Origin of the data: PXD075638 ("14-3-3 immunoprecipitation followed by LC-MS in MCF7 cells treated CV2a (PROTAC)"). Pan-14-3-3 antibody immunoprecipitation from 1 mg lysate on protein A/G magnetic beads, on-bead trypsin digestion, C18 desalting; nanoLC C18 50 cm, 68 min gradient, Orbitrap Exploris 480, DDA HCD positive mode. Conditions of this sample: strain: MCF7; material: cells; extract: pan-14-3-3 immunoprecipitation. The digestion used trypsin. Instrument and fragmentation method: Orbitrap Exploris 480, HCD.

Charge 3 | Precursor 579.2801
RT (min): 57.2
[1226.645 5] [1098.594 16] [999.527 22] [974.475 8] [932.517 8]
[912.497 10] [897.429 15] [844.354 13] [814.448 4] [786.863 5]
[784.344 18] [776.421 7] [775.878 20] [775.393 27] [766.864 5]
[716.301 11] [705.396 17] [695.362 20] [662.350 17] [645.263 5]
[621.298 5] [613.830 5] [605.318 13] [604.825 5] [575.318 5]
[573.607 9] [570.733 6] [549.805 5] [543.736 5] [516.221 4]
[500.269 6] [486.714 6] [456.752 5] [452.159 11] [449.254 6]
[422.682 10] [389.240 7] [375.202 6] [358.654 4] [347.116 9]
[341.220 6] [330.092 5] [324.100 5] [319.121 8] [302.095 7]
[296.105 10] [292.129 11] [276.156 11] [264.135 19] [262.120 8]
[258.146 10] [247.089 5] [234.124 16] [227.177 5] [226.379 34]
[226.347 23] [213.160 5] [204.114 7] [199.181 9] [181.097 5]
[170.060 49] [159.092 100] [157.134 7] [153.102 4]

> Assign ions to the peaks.
y2 +EK = 276.156; y3 +L = 389.240; y4 +W = 575.318; y5 +S = 662.350; y7 +HL = 912.497; y7++ = 456.752; y8 +S = 999.527; y8++ = 500.269; y9 +V = 1098.594; y9++ = 549.805; y10 +Q = 1226.645; y10++ = 613.830; y11++ +Y = 695.362; b2 +WC(cam) = 347.116; y2-H2O = 258.146; y10-H2O++ = 604.825; y10-NH3++ = 605.318; y12-NH3++ = 766.864; a2 = 319.121; parent-NH3+++ = 573.607; int. C(cam)YQ = 452.159; immonium W = 159.092

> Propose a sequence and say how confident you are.
WC(cam)YQVSHLSWLEK
Match probability: 0.99